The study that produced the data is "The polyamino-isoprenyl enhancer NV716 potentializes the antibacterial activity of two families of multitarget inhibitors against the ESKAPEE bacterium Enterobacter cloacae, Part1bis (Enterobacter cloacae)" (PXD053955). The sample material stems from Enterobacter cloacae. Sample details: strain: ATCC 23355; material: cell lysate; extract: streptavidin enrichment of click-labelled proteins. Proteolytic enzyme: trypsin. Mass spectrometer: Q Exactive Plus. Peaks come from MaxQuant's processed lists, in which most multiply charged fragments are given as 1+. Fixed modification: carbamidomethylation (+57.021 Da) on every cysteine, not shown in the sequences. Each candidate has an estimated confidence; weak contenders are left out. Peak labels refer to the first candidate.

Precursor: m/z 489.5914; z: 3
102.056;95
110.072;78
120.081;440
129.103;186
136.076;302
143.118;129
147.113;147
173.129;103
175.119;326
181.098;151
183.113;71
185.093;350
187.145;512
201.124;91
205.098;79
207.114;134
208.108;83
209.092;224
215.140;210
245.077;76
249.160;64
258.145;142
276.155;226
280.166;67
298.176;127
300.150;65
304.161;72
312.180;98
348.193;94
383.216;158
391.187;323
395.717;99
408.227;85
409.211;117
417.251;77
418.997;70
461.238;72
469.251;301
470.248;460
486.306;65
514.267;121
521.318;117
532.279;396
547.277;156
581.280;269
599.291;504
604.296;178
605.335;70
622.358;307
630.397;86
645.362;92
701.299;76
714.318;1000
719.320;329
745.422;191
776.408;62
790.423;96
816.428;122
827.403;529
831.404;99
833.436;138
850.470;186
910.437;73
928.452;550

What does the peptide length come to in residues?
Number of residues: 13.

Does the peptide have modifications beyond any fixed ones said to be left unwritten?
None.

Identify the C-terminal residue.
It is arginine (R).

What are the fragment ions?
714.318 → y_6
928.452 → y_8
827.403 → y_7
187.145 → TL-CO internal
599.291 → y_5
470.248 → y_4
175.119 → y_1
622.358 → b_6-H2O
581.280 → y_5-H2O
209.092 → b_2-NH3
215.140 → TL internal
850.470 → b_8-H2O
383.216 → y_3
298.176 → PVT internal
409.211 → b_4-NH3
173.129 → VT-CO internal
312.180 → y_2
102.056 → Imm-E
201.124 → VT internal
408.227 → b_4-H2O
208.108 → b_2-H2O
110.072 → Imm-H
245.077 → DE internal
910.437 → y_8-H2O
183.113 → VT-H2O internal
280.166 → PVT-H2O internal
300.150 → y_5^2

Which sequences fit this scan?
QPVTLTLDESAHR (prob. 99%)

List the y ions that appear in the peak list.
y1, y2, y3, y4, y5, y6, y7 and y8.